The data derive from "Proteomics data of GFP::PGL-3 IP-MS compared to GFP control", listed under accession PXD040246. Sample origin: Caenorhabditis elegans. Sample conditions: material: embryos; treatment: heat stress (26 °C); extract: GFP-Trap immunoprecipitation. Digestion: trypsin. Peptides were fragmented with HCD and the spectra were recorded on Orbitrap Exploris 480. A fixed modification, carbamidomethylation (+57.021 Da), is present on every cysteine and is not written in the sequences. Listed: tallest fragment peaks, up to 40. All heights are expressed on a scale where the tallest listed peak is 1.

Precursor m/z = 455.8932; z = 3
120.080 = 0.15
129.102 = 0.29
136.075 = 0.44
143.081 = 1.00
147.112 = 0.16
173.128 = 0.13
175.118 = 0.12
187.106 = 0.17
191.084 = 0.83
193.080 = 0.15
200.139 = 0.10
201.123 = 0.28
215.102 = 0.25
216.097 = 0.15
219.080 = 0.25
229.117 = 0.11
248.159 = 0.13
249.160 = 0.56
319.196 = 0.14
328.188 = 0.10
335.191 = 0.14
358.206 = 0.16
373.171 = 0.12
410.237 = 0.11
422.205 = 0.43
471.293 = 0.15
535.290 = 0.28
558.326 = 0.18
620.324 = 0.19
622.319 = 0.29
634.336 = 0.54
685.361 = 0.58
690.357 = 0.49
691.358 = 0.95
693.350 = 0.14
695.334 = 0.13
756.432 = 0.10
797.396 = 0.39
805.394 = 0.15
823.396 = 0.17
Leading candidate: VDLSQNSSLGM[+15.9949]AK
Assignment confidence: 99%
Theoretical neutral mass: 1364.6606 Da
Mass error: -2.1 ppm
Matched intensity: 28%
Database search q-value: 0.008
Source protein: Fatty acid synthase (fasn-1, P91871)
Residues whose order the peaks leave open: V1-D2, S4-Q5, N6-S7, G10-A12
Labelled peaks:
120.080 = 0.15 unknown
129.102 = 0.29 y1-H2O
136.075 = 0.44 unknown
143.081 = 1.00 unknown
147.112 = 0.16 y1
173.128 = 0.13 unknown
175.118 = 0.12 unknown
187.106 = 0.17 a2
191.084 = 0.83 unknown
193.080 = 0.15 unknown
200.139 = 0.10 y2-H2O
201.123 = 0.28 y2-NH3
215.102 = 0.25 b2
216.097 = 0.15 unknown
219.080 = 0.25 unknown
229.117 = 0.11 unknown
248.159 = 0.13 unknown
249.160 = 0.56 unknown
319.196 = 0.14 unknown
328.188 = 0.10 b3
335.191 = 0.14 unknown
358.206 = 0.16 y4-CH4SO
373.171 = 0.12 unknown
410.237 = 0.11 unknown
422.205 = 0.43 y4
471.293 = 0.15 y5-CH4SO
535.290 = 0.28 y5
558.326 = 0.18 y6-CH4SO
620.324 = 0.19 unknown
622.319 = 0.29 y6
634.336 = 0.54 unknown
685.361 = 0.58 unknown
690.357 = 0.49 unknown
691.358 = 0.95 unknown
693.350 = 0.14 unknown
695.334 = 0.13 unknown
756.432 = 0.10 unknown
797.396 = 0.39 unknown
805.394 = 0.15 y8-H2O
823.396 = 0.17 y8